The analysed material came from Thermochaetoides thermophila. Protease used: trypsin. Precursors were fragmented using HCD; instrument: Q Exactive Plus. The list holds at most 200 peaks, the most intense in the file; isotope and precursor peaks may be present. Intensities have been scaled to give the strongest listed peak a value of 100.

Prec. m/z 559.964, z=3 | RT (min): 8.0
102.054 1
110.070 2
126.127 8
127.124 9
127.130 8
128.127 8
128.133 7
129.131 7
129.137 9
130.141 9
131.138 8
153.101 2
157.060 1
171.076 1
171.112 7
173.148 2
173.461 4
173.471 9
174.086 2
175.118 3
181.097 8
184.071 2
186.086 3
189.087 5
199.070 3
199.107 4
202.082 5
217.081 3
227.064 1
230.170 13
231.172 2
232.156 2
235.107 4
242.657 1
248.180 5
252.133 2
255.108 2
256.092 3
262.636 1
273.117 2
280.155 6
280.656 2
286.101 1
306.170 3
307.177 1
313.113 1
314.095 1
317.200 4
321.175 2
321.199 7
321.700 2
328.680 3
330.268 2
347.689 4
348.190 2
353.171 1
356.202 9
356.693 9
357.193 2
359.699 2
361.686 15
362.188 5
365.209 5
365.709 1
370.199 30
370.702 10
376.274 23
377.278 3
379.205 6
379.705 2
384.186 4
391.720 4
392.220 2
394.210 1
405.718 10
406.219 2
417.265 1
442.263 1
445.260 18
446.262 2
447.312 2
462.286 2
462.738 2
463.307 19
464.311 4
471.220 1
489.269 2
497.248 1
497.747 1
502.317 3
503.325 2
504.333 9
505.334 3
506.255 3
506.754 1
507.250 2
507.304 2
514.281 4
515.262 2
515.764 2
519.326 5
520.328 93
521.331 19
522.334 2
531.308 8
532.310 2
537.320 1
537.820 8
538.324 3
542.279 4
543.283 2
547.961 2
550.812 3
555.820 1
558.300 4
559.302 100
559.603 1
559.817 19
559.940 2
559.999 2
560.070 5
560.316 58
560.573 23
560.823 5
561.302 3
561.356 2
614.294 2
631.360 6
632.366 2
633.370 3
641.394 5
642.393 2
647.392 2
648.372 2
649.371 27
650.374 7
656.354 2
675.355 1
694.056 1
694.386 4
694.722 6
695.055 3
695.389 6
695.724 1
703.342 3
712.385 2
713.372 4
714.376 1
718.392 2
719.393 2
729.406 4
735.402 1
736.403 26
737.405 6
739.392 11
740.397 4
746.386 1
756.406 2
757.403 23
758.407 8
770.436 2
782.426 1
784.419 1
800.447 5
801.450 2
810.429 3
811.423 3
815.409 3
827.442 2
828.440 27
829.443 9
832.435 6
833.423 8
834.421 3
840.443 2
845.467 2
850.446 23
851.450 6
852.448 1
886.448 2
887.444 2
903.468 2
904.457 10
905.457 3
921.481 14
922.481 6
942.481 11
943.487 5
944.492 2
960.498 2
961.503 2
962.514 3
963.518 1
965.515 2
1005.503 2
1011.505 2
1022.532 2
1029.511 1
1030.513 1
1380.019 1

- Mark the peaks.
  [(102.054, "imm. E"), (126.127, "reporter ion"), (127.124, "reporter ion"), (127.130, "reporter ion"), (128.127, "reporter ion"), (128.133, "reporter ion"), (129.131, "reporter ion"), (129.137, "reporter ion"), (130.141, "reporter ion"), (131.138, "reporter ion"), (171.112, "int PT-CO"), (174.086, "int NS-CO"), (181.097, "int PT-H2O"), (184.071, "int NS-H2O"), (186.086, "int AN"), (189.087, "int SE-CO"), (199.070, "int SE-H2O"), (199.107, "int PT"), (202.082, "int NS"), (217.081, "int SE"), (230.170, "intact tag"), (231.172, "intact tag isotope"), (232.156, "y2 2+"), (255.108, "int ANS-H2O"), (273.117, "int ANS"), (317.200, "b1"), (359.699, "y5-H2O 2+"), (376.274, "y1"), (377.278, "y1 isotope"), (384.186, "int NPTA"), (417.265, "a2"), (445.260, "b2"), (446.262, "b2 isotope"), (463.307, "y2"), (464.311, "y2 isotope"), (471.220, "int PTANS"), (502.317, "y3-H2O"), (503.325, "y3-H2O isotope"), (520.328, "y3"), (521.331, "y3 isotope"), (522.334, "y3 2nd isotope"), (531.308, "a3"), (532.310, "a3 isotope"), (542.279, "b3-NH3"), (543.283, "b3-NH3 isotope"), (631.360, "y4-H2O"), (632.366, "y4-H2O isotope"), (649.371, "y4"), (650.374, "y4 isotope"), (656.354, "b4"), (718.392, "y5-H2O"), (719.393, "y5-H2O isotope"), (729.406, "a5"), (736.403, "y5"), (737.405, "y5 isotope"), (739.392, "b5-H2O"), (740.397, "b5-H2O isotope"), (757.403, "b5"), (758.407, "b5 isotope"), (800.447, "a6"), (801.450, "a6 isotope"), (810.429, "b6-H2O"), (828.440, "b6"), (829.443, "b6 isotope"), (832.435, "y6-H2O"), (833.423, "y6-NH3"), (834.421, "y6-NH3 isotope"), (850.446, "y6"), (851.450, "y6 isotope"), (852.448, "y6 2nd isotope"), (903.468, "y7-H2O"), (904.457, "y7-NH3"), (905.457, "y7-NH3 isotope"), (921.481, "y7"), (922.481, "y7 isotope"), (942.481, "b7"), (943.487, "b7 isotope"), (944.492, "b7 2nd isotope"), (1005.503, "y8-NH3"), (1011.505, "b8-H2O"), (1022.532, "y8"), (1029.511, "b8"), (1030.513, "b8 isotope")]

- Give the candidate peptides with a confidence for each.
  1) (tmt)-SQNPTANSEGSK(tmt)	very strong

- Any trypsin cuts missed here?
  None present.